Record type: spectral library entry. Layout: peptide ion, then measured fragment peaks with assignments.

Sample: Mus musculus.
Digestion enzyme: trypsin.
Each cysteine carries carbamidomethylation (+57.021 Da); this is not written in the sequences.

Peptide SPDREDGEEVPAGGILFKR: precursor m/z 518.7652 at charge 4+
mz[479.794] = 999 <y9(2+)>
mz[129.102] = 626
mz[1015.394] = 521 <b9>
mz[136.076] = 488
mz[790.493] = 484 <y7>
mz[861.528] = 383 <y8>
mz[299.061] = 362
mz[120.081] = 347 <imm F>
mz[320.199] = 327 <y9(3+)>
mz[141.102] = 253 <int. PA-CO>
mz[563.368] = 231 <y4>
mz[886.351] = 217 <b8>
mz[431.268] = 182 <y8(2+)>
mz[169.097] = 181 <int. PA>
mz[175.119] = 171 <y1>
mz[147.113] = 163
mz[102.055] = 158 <imm E>
mz[450.282] = 146 <y3>
mz[415.037] = 131
mz[181.097] = 127
mz[958.585] = 125 <y9>
mz[395.750] = 115 <y7(2+)>
mz[201.123] = 110 <int. EV-CO>
mz[508.198] = 100 <b9(2+)>
mz[283.140] = 96 <int. PAGG>
mz[987.391] = 96
mz[443.678] = 95 <b8(2+)>
mz[226.118] = 92 <int. PAG>
mz[130.086] = 90
mz[700.285] = 84 <b6>
mz[631.880] = 83
mz[1114.468] = 82 <b10>
mz[757.310] = 80 <b7>
mz[167.056] = 80
mz[464.684] = 75
mz[396.219] = 70
mz[733.479] = 69 <y6>
mz[429.684] = 69
mz[928.370] = 67
mz[110.072] = 67
mz[187.107] = 67
mz[400.163] = 66
mz[149.045] = 66
mz[157.097] = 65 <a2>
mz[143.117] = 64 <int. GI-CO>
mz[631.373] = 63
mz[997.387] = 62 <b9-H2O>
mz[282.186] = 59 <y4(2+)>
mz[808.499] = 59
mz[101.071] = 57
mz[359.027] = 57
mz[344.975] = 57
mz[831.314] = 56
mz[281.051] = 56
mz[368.227] = 54
mz[529.327] = 54 <y10(2+)>
mz[686.892] = 53
mz[171.112] = 52 <int. GI>
mz[422.273] = 52
mz[292.128] = 52
mz[634.423] = 52
mz[535.360] = 50
mz[499.194] = 50 <b9-H2O(2+)>
mz[276.168] = 48 <int. FK>
mz[183.112] = 46
mz[235.142] = 46
mz[204.133] = 45
mz[185.091] = 45 <b2>
mz[303.213] = 44 <y2>
mz[588.312] = 44
mz[509.277] = 42
mz[492.507] = 41
mz[905.536] = 40
mz[197.127] = 40 <int. VP>
mz[676.447] = 39 <y5>
mz[159.076] = 39 <int. GE-CO>
mz[575.336] = 39
mz[379.157] = 37 <b7(2+)>
mz[173.128] = 36
mz[799.316] = 36
mz[576.576] = 35
mz[251.101] = 35
mz[141.066] = 35
mz[275.207] = 34
mz[242.148] = 34
mz[614.285] = 33
mz[858.364] = 33
mz[821.393] = 32
mz[212.102] = 32
mz[187.070] = 32 <int. GE>
mz[600.335] = 32
mz[1086.461] = 31 <a10>
mz[434.674] = 31 <b8-H2O(2+)>
mz[302.111] = 31
mz[229.117] = 31 <int. EV>
mz[212.630] = 30
mz[228.133] = 30 <int. GGI>
mz[199.107] = 30
mz[919.448] = 30
mz[441.247] = 29
How sure: confident

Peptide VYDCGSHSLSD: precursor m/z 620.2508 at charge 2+
mz[244.165] = 999
mz[136.076] = 864 <imm Y>
mz[995.496] = 839
mz[235.144] = 688 <a2>
mz[967.502] = 628
mz[129.102] = 464
mz[147.113] = 294
mz[977.352] = 291 <y9>
mz[981.557] = 257
mz[226.155] = 244
mz[994.497] = 225
mz[966.502] = 192
mz[221.077] = 181 <y2>
mz[491.281] = 160
mz[924.460] = 146
mz[633.295] = 132
mz[110.072] = 131 <imm H>
mz[895.469] = 129
mz[611.331] = 126
mz[740.377] = 126
mz[862.332] = 124 <y8>
mz[129.066] = 119
mz[263.139] = 119 <b2>
mz[644.210] = 116
mz[175.119] = 113
mz[1140.426] = 111 <y10>
mz[147.077] = 99
mz[529.182] = 94
mz[557.177] = 93
mz[558.250] = 88 <y5>
mz[130.087] = 88
mz[757.290] = 87
mz[240.097] = 87
mz[844.317] = 86 <y8-H2O>
mz[499.287] = 86
mz[610.830] = 82
mz[315.203] = 81
mz[518.270] = 80
mz[134.045] = 77 <y1>
mz[739.381] = 75
mz[258.108] = 75
mz[1110.565] = 73
mz[980.561] = 70
mz[923.465] = 68
mz[702.310] = 66 <y7>
mz[169.097] = 65
mz[729.291] = 63
mz[448.243] = 62
mz[712.388] = 61
mz[959.346] = 61 <y9-H2O>
mz[965.505] = 60
mz[826.312] = 57
mz[272.172] = 57
mz[739.274] = 57
mz[279.096] = 57
mz[727.389] = 57
mz[746.383] = 56
mz[614.300] = 55
mz[626.198] = 55
mz[101.071] = 55
mz[602.332] = 54
mz[102.055] = 53
mz[120.081] = 49
mz[964.523] = 47
mz[490.780] = 46
mz[902.349] = 46
mz[906.449] = 46
mz[807.274] = 45
mz[230.113] = 45
mz[539.167] = 44
mz[642.263] = 42
mz[203.066] = 42 <y2-H2O>
mz[920.364] = 42
mz[130.050] = 41
mz[201.123] = 41
mz[258.071] = 41
mz[738.388] = 40
mz[378.167] = 40 <b3>
mz[251.150] = 40
mz[225.097] = 39
mz[853.460] = 38
mz[624.253] = 38
mz[711.388] = 38
mz[141.102] = 37
mz[482.769] = 36
mz[425.679] = 36
mz[611.817] = 36
mz[922.494] = 35
mz[785.434] = 34
mz[442.153] = 34 <int. CGSH>
mz[601.820] = 34
mz[173.127] = 34
mz[169.132] = 34
mz[101.108] = 33
mz[610.329] = 32
mz[369.150] = 32 <int. GSHS>
mz[196.072] = 31
mz[133.043] = 31 <imm C(cam)>
mz[720.239] = 31
mz[950.477] = 31
How sure: confident

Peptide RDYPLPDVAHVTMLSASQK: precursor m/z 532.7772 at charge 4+
mz[822.396] = 999
mz[435.198] = 895 <b3>
mz[821.392] = 799
mz[576.334] = 728
mz[675.403] = 617
mz[921.469] = 262
mz[742.377] = 235 <b6>
mz[120.081] = 227
mz[475.287] = 225
mz[187.144] = 223
mz[129.102] = 210 <y1-H2O>
mz[136.076] = 195 <imm Y>
mz[920.466] = 173 <y17-NH3(2+)>
mz[578.333] = 171
mz[110.072] = 169 <imm H>
mz[289.167] = 165
mz[605.320] = 164
mz[520.261] = 146
mz[645.336] = 144 <b5>
mz[411.702] = 133
mz[272.136] = 131 <b2>
mz[147.113] = 126 <y1>
mz[411.200] = 126
mz[317.146] = 124
mz[402.194] = 116
mz[374.238] = 112
mz[865.440] = 109 <y8>
mz[187.106] = 105
mz[260.196] = 101
mz[201.122] = 101
mz[633.347] = 98 <y6>
mz[173.128] = 98
mz[617.339] = 98 <a5>
mz[707.365] = 94
mz[775.471] = 91
mz[266.629] = 90 <b4(2+)>
mz[213.085] = 87
mz[130.086] = 85 <y1-NH3>
mz[774.469] = 83
mz[340.190] = 82
mz[619.315] = 80 <int. PDVAHV>
mz[217.081] = 79
mz[890.492] = 78
mz[304.175] = 76
mz[362.201] = 76 <y3>
mz[889.491] = 75
mz[175.118] = 74
mz[216.096] = 73
mz[143.117] = 72
mz[344.680] = 70
mz[302.119] = 68
mz[407.201] = 67 <a3>
mz[492.255] = 66
mz[312.154] = 65 <int. PDV>
mz[804.387] = 65
mz[339.688] = 64
mz[331.186] = 60
mz[964.511] = 59 <y9>
mz[299.136] = 56
mz[330.683] = 56
mz[215.102] = 54
mz[101.071] = 54 <imm Q>
mz[551.287] = 53 <y10(2+)>
mz[657.392] = 53
mz[185.091] = 50
mz[674.336] = 50 <b12-NH3(2+)>
mz[706.368] = 50
mz[204.104] = 49
mz[447.241] = 48
mz[765.396] = 47
mz[688.359] = 47
mz[1101.571] = 46 <y10>
mz[216.133] = 46
mz[438.230] = 46
mz[803.388] = 46
mz[171.148] = 45
mz[529.295] = 45
mz[357.213] = 45
mz[127.087] = 45
mz[360.680] = 44
mz[287.150] = 44
mz[430.229] = 42
mz[847.440] = 42 <y16(2+)>
mz[200.138] = 42
mz[461.234] = 42
mz[690.355] = 40
mz[892.467] = 40
mz[353.686] = 40
mz[724.118] = 40
mz[416.210] = 38 <y4-NH3>
mz[215.137] = 38
mz[417.225] = 38
mz[618.334] = 38
mz[745.416] = 37
mz[452.229] = 37
mz[903.453] = 37
mz[209.103] = 37
mz[558.318] = 36
mz[361.197] = 36
mz[764.393] = 35 <y7>
How sure: confident